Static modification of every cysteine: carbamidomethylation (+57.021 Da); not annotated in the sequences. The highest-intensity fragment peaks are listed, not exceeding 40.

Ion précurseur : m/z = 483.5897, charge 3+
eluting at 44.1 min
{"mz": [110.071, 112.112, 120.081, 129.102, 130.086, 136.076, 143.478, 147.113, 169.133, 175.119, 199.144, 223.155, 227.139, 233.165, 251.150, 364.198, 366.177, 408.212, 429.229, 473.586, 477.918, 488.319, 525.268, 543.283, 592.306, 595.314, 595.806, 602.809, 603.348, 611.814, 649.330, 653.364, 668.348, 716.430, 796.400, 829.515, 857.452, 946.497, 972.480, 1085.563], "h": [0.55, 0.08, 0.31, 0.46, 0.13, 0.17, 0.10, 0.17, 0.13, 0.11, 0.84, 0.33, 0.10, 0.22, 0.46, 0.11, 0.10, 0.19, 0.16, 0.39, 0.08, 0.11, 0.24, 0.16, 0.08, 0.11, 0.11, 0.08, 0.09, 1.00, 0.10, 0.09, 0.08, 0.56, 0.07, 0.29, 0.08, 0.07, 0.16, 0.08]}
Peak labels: 110.07 -> imm. H, 120.08 -> imm. F, 129.10 -> y_1-H2O, 130.09 -> y_1-NH3, 136.08 -> imm. Y, 147.11 -> y_1, 199.14 -> a_2, 223.16 -> int. IH-CO, 227.14 -> b_2, 251.15 -> int. IH, 364.20 -> b_3, 366.18 -> int. HLD, 408.21 -> y_10+++, 429.23 -> y_7++, 477.92 -> prec-NH3+++, 525.27 -> y_4, 543.28 -> y_9++, 592.31 -> b_5, 602.81 -> y_10-H2O++, 611.81 -> y_10++, 649.33 -> b_6, 653.36 -> y_5, 796.40 -> b_7, 857.45 -> y_7, 972.48 -> y_8, 1085.56 -> y_9
Potential peptides:
1. [Delta:H(2)C(2)]-SIHLDGFKSYQK | 80%
2. something unlisted | 20%
Neutral mass: 1447.747 Da

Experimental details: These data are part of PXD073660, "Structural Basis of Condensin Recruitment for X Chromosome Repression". The sample material stems from Caenorhabditis elegans. For digestion, trypsin was used. Measurements were performed with Orbitrap Ascend as the instrument.